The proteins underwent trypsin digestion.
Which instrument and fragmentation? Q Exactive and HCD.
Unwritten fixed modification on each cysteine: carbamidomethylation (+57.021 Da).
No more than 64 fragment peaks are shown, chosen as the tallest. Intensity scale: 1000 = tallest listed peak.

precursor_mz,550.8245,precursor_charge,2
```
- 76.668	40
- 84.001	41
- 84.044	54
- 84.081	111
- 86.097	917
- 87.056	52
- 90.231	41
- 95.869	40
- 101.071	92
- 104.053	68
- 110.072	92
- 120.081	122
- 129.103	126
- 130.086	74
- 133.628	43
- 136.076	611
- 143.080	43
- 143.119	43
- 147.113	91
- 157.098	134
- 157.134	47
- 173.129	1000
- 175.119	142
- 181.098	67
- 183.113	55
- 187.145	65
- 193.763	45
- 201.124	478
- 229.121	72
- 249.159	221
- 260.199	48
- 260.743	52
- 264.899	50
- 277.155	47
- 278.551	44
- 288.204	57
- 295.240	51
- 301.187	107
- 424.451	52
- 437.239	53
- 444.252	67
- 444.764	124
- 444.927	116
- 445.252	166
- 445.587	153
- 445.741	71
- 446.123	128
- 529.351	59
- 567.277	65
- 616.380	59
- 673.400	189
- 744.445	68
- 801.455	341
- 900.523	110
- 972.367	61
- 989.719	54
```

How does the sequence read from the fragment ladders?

The precursor ion (m/z 550.8245, charge 2+) has a neutral mass of 1099.634 Da.

y series, reading in from the C-terminus, initial value water plus a proton (19.018):
y1 175.119: +156.101 = R
y2 288.204: +113.085 = L/I
y4 529.351: +241.147 = a gap that fits L/I + Q (order open)
y5 616.380: +87.029 = S
y6 673.400: +57.020 = G
y7 744.445: +71.045 = A
y8 801.455: +57.010 = G
y9 900.523: +99.068 = V
Delta (MH+ - last y): 200.12 = a gap that fits L/I + S, or T + V (order open)

These steps get as far as [200.12 Da]VGAGS[241.147 Da]LR, leaving the gaps open. I and L are not distinguished.

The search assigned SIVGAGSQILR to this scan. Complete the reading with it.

SI weighs 200.116, for the gap of 200.12.
QI weighs 241.143, for the gap of 241.147.
Peptide mass: 1099.635 Da (calculated).

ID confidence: 99%
Marked peaks:
84.044	Imm-Q-NH3
86.097	Imm-L/I
101.071	Imm-Q
129.103	int VG-CO
157.098	int VG
173.129	a2
175.119	y1
183.113	b2-H2O
201.124	b2
288.204	y2
529.351	y4
616.380	y5
673.400	y6
744.445	y7
801.455	y8
900.523	y9